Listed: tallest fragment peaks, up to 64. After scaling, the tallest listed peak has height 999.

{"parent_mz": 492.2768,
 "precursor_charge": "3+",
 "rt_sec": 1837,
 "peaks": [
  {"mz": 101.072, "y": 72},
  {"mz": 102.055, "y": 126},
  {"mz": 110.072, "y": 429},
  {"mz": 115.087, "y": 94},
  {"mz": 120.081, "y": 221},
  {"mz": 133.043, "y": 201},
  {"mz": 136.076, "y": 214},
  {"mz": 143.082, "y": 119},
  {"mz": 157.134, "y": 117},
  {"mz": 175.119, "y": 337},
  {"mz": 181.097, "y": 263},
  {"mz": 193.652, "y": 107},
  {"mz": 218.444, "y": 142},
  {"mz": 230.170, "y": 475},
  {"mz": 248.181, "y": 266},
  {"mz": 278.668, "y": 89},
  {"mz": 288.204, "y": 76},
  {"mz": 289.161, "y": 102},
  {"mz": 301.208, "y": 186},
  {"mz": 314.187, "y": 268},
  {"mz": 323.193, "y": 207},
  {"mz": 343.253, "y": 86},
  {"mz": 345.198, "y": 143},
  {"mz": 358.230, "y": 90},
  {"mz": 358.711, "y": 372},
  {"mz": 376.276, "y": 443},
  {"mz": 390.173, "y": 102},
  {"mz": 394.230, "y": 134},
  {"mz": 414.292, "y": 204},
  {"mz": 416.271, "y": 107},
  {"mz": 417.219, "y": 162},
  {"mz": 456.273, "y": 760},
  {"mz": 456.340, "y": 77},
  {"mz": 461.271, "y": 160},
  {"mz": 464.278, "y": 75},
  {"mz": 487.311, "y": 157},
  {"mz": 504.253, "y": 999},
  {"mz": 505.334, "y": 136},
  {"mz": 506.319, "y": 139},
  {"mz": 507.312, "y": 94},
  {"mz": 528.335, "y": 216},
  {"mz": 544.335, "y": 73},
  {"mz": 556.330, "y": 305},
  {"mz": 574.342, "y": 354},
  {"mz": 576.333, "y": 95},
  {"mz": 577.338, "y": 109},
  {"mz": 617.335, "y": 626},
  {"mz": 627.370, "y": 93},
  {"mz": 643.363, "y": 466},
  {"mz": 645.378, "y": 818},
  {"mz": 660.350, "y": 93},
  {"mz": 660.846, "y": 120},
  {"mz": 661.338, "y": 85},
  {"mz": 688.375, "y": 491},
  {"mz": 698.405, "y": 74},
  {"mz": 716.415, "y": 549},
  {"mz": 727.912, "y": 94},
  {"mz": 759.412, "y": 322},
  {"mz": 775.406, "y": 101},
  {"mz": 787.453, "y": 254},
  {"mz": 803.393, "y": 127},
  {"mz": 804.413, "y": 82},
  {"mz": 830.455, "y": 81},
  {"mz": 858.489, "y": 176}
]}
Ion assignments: 175.119 is y1 +R | 289.161 is y2 +N | 417.219 is y3 +Q | 504.253 is y4 +S | 617.335 is y5 +L | 688.375 is y6 +A | 759.412 is y7 +A | 830.455 is y8 +A | 416.271 is b2 +[TMT6plex]-SV | 487.311 is b3 +A | 574.342 is b4 +S | 645.378 is b5 +A | 716.415 is b6 +A | 787.453 is b7 +A | 858.489 is b8 +A | 556.330 is b4-H2O | 627.370 is b5-H2O | 698.405 is b6-H2O | 115.087 is AA-CO internal | 143.082 is AA internal | 101.072 is immonium Q | 230.170 is cleaved tag
Best match: [TMT6plex]-SVASAAAALSQNR
Posterior probability: 0.99
Other possibilities: none
Chemical formula: C58[13C]4H108N19[15N]O21
Calculated monoisotopic mass: 1473.8102 Da
Matched intensity: 47%
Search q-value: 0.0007
Precursor neutral mass: 1473.809 Da
Specificity: one end was not made by the enzyme
Residues whose order the peaks leave open: S1-V2

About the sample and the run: Source species: Rattus norvegicus. Conditions of this sample: material: adenohypophysis; multiplexed conditions: negative control and GnRH (gonadorelin) treated. Digestion of the proteins employed trypsin. Mass spectrometer Q Exactive HF, fragmentation HCD.